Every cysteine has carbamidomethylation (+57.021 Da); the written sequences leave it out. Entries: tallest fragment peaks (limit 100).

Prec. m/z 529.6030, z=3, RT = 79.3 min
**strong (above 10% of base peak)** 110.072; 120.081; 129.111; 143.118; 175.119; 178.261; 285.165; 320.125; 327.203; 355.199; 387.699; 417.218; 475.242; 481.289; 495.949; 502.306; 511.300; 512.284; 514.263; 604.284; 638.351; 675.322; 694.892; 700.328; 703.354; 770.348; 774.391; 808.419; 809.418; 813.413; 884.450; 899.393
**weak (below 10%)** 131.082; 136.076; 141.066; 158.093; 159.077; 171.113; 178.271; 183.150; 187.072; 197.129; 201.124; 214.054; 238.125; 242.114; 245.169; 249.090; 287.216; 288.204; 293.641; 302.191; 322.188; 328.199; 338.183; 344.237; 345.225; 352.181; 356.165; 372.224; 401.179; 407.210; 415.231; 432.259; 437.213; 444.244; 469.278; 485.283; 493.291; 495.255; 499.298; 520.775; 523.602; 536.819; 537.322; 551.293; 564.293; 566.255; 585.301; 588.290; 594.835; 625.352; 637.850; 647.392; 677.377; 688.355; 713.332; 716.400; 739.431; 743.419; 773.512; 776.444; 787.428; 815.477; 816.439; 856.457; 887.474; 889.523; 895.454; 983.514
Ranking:
  REDIADIAVEHYR, probability 99%
Modified residues: none; Chemical formula: C68H107N21O23; Monoisotopic mass: 1585.7849 Da; Matched intensity: 40%; Bond coverage: 10 of 12; Protein: tRNA-dihydrouridine synthase (nifR, Q2K8V4); Measured neutral mass: 1585.787 Da; Order not shown by the fragments: R1-D3
Peak assignments:
imm H 110.072
imm Y 136.076
y1-NH3 158.093
y1 175.119
y3^2 238.125
y4-H2O^2 293.641
y2 338.183
y5^2 352.181
y6^2 387.699
b3 401.179
b7^2 407.210
int(AVEH) 437.213
y7^2 444.244
y3 475.242
b4 514.263
prec-H2O^3 523.602
b5 585.301
y4 604.284
b6 700.328
y5 703.354
y6 774.391
b7 813.413
a8 856.457
b8 884.450
y7 887.474
b9 983.514

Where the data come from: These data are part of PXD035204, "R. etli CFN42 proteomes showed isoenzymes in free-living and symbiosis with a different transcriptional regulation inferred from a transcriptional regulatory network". The sample analysed here came from Rhizobium etli CFN 42. Sample details: strain: CFN42; material: free-living cells; setting: free-living culture; time: 6 h growth; medium: minimal medium with ammonium chloride and succinate. The enzyme used for digestion was trypsin. MS instrument: LTQ | fragmentation: HCD.